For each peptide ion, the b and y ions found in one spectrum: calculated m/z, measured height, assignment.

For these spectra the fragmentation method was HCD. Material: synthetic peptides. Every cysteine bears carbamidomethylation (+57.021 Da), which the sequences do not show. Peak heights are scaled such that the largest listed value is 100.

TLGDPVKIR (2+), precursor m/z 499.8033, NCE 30
-----
175.119 : 25 (y1)
215.139 : 42 (b2)
272.160 : 5 (b3)
288.203 : 5 (y2)
306.713 : 27 (y5(2+))
364.227 : 5 (y6(2+))
387.187 : 21 (b4)
392.737 : 23 (y7(2+))
416.298 : 6 (y3)
449.279 : 21 (y8(2+))
515.366 : 3 (y4)
612.419 : 100 (y5)
727.446 : 7 (y6)
784.468 : 89 (y7)
897.552 : 3 (y8)
-----

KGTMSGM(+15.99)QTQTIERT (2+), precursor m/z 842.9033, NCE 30
-----
186.124 : 30 (b2)
276.167 : 82 (y2)
287.171 : 53 (b3)
405.209 : 42 (y3)
418.212 : 36 (b4)
505.244 : 41 (b5)
518.293 : 34 (y4)
619.341 : 74 (y5)
747.400 : 53 (y6)
783.374 : 81 (b14(2+))
848.447 : 83 (y7)
976.506 : 55 (y8)
1180.563 : 68 (y10)
1267.595 : 100 (y11)
1556.704 : 47 (y14)
-----

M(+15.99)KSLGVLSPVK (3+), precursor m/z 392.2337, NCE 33
-----
147.113 : 46 (y1)
172.121 : 8 (y3(2+))
215.637 : 4 (y4(2+))
246.181 : 19 (y2)
272.179 : 1 (y5(2+))
276.138 : 12 (b2)
343.234 : 100 (y3)
363.170 : 6 (b3)
430.266 : 78 (y4)
476.254 : 4 (b4)
533.275 : 34 (b5)
543.350 : 45 (y5)
632.344 : 25 (b6)
642.419 : 4 (y6)
699.440 : 4 (y7)
745.428 : 1 (b7)
-----

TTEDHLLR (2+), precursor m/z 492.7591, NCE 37
-----
175.119 : 51 (y1)
203.103 : 33 (b2)
269.677 : 27 (y4(2+))
288.203 : 33 (y2)
327.190 : 17 (y5(2+))
391.711 : 6 (y6(2+))
401.287 : 42 (y3)
442.235 : 23 (y7(2+))
447.172 : 2 (b4)
538.346 : 100 (y4)
584.231 : 3 (b5)
653.373 : 55 (y5)
697.315 : 3 (b6)
782.416 : 69 (y6)
883.463 : 15 (y7)
-----

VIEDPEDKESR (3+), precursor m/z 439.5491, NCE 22
-----
175.119 : 1 (y1)
213.160 : 15 (b2)
260.148 : 1 (y4(2+))
262.151 : 3 (y2)
317.661 : 2 (y5(2+))
342.202 : 1 (b3)
382.183 : 1 (y6(2+))
391.194 : 1 (y3)
430.709 : 46 (y7(2+))
457.229 : 2 (b4)
488.223 : 10 (y8(2+))
519.289 : 2 (y4)
528.248 : 1 (b9(2+))
552.744 : 100 (y9(2+))
554.282 : 1 (b5)
609.286 : 33 (y10(2+))
634.315 : 1 (y5)
683.325 : 1 (b6)
763.358 : 1 (y6)
860.411 : 2 (y7)
975.438 : 1 (y8)
-----

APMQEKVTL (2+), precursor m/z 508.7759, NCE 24
-----
132.102 : 15 (y1)
169.097 : 18 (b2)
233.150 : 35 (y2)
300.138 : 4 (b3)
332.218 : 2 (y3)
392.705 : 2 (b7(2+))
424.731 : 15 (y7(2+))
428.196 : 8 (b4)
443.229 : 28 (b8(2+))
460.313 : 5 (y4)
473.257 : 100 (y8(2+))
557.239 : 5 (b5)
589.356 : 12 (y5)
685.334 : 6 (b6)
717.414 : 19 (y6)
784.402 : 28 (b7)
848.455 : 30 (y7)
885.450 : 16 (b8)
945.507 : 4 (y8)
-----

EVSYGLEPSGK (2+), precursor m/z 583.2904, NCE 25
-----
147.113 : 5 (y1)
204.134 : 3 (y2)
229.118 : 34 (b2)
291.166 : 2 (y3)
316.150 : 8 (b3)
388.219 : 55 (y4)
425.719 : 15 (y8(2+))
469.235 : 15 (y9(2+))
479.214 : 2 (b4)
517.262 : 33 (y5)
518.769 : 3 (y10(2+))
536.235 : 1 (b5)
630.346 : 16 (y6)
649.319 : 3 (b6)
687.367 : 100 (y7)
778.362 : 2 (b7)
850.430 : 27 (y8)
937.463 : 77 (y9)
-----

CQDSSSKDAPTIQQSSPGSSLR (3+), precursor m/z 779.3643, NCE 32
-----
175.119 : 14 (y1)
288.203 : 6 (y2)
289.096 : 33 (b2)
308.674 : 18 (y6(2+))
404.123 : 16 (b3)
519.289 : 9 (y5)
578.188 : 6 (b5)
589.243 : 20 (b11(2+))
616.341 : 100 (y6)
645.785 : 8 (b12(2+))
679.357 : 11 (y13(2+))
703.373 : 52 (y7)
790.405 : 97 (y8)
908.341 : 10 (b8)
918.464 : 84 (y9)
923.469 : 6 (y18(2+))
979.379 : 34 (b9)
1024.498 : 9 (y20(2+))
1046.522 : 63 (y10)
1177.479 : 18 (b11)
1290.563 : 15 (b12)
1357.707 : 6 (y13)
-----

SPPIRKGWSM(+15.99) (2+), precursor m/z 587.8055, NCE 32
-----
166.053 : 54 (y1)
185.092 : 39 (b2)
253.085 : 21 (y2)
276.169 : 7 (b5(2+))
461.767 : 12 (b8(2+))
495.763 : 28 (y8(2+))
505.283 : 9 (b9(2+))
544.289 : 44 (y9(2+))
624.281 : 6 (y5)
893.466 : 8 (y7)
922.526 : 16 (b8)
990.519 : 100 (y8)
-----

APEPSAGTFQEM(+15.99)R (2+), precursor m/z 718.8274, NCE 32
-----
169.097 : 61 (b2)
175.119 : 5 (y1)
298.140 : 44 (b3)
322.154 : 11 (y2)
414.189 : 2 (y6(2+))
451.197 : 7 (y3)
478.219 : 2 (y8(2+))
482.225 : 5 (b5)
521.735 : 2 (y9(2+))
553.262 : 4 (b6)
570.261 : 100 (y10(2+))
579.255 : 11 (y4)
634.782 : 3 (y11(2+))
683.309 : 12 (y12(2+))
726.324 : 14 (y5)
827.372 : 11 (y6)
884.393 : 39 (y7)
955.430 : 24 (y8)
1042.462 : 25 (y9)
1115.500 : 2 (b11)
1139.515 : 82 (y10)
1268.558 : 18 (y11)
-----

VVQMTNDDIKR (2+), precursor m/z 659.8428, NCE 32
-----
175.119 : 32 (y1)
199.144 : 46 (b2)
303.214 : 9 (y2)
327.203 : 57 (b3)
416.298 : 15 (y3)
431.225 : 8 (y7(2+))
458.243 : 3 (b4)
496.745 : 8 (y8(2+))
531.325 : 20 (y4)
560.774 : 43 (y9(2+))
610.309 : 26 (y10(2+))
646.352 : 14 (y5)
760.395 : 31 (y6)
788.361 : 2 (b7)
861.442 : 90 (y7)
992.483 : 100 (y8)
1120.542 : 66 (y9)
1219.610 : 4 (y10)
-----

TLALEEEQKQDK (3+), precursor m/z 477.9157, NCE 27
-----
147.113 : 2 (y1)
215.139 : 16 (b2)
262.140 : 2 (y2)
286.176 : 2 (b3)
323.680 : 1 (y5(2+))
388.201 : 1 (y6(2+))
390.198 : 1 (y3)
399.260 : 1 (b4)
452.722 : 2 (y7(2+))
517.243 : 10 (y8(2+))
518.293 : 1 (y4)
573.786 : 18 (y9(2+))
609.304 : 100 (y10(2+))
643.317 : 1 (b11(2+))
646.352 : 2 (y5)
657.345 : 1 (b6)
665.846 : 7 (y11(2+))
775.394 : 2 (y6)
904.437 : 4 (y7)
1033.480 : 5 (y8)
1146.564 : 1 (y9)
-----

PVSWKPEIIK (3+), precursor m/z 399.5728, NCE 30
-----
147.113 : 39 (y1)
197.128 : 32 (b2)
260.197 : 20 (y2)
284.160 : 31 (b3)
299.671 : 2 (b5(2+))
300.192 : 33 (y5(2+))
348.197 : 2 (b6(2+))
364.239 : 8 (y6(2+))
373.281 : 14 (y3)
412.719 : 4 (b7(2+))
457.279 : 13 (y7(2+))
469.261 : 8 (b8(2+))
470.240 : 4 (b4)
500.795 : 62 (y8(2+))
502.324 : 12 (y4)
525.803 : 1 (b9(2+))
550.329 : 27 (y9(2+))
598.335 : 5 (b5)
599.376 : 100 (y5)
727.471 : 32 (y6)
824.430 : 4 (b7)
913.551 : 6 (y7)
937.514 : 5 (b8)
1000.583 : 4 (y8)
-----

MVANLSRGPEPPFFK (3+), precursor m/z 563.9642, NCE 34
-----
147.113 : 100 (y1)
231.116 : 22 (b2)
294.181 : 31 (y2)
302.153 : 4 (b3)
318.181 : 3 (y5(2+))
441.250 : 3 (y3)
538.302 : 9 (y4)
581.306 : 6 (y10(2+))
635.355 : 41 (y5)
637.848 : 8 (y11(2+))
694.870 : 9 (y12(2+))
730.388 : 58 (y13(2+))
764.398 : 4 (y6)
772.413 : 3 (b7)
779.922 : 13 (y14(2+))
918.472 : 4 (y8)
-----